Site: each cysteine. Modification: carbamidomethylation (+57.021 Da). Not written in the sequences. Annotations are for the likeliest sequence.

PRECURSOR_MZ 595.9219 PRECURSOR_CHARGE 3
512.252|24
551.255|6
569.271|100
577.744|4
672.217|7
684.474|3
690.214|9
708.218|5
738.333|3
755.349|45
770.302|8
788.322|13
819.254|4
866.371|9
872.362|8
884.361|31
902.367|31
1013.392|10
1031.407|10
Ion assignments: {"y4": 512.252, "y5": 569.271, "y6": 755.349, "b6": 788.322, "b7": 902.367, "b8": 1031.407, "y5-H2O": 551.255, "b7-H2O": 884.361, "b8-H2O": 1013.392}
Peptide matches:
* LVSWYDNEWGYSSR with an aluminium ion in place of three protons (+23.958 Da); the site is not settled: possible, 40%
Observed mass: 1784.744 Da

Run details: Organism: Arabidopsis thaliana. Sample conditions: material: rosette leaf, StrepTactin affinity eluate. Cleavage enzyme: trypsin. Instrument = Q Exactive.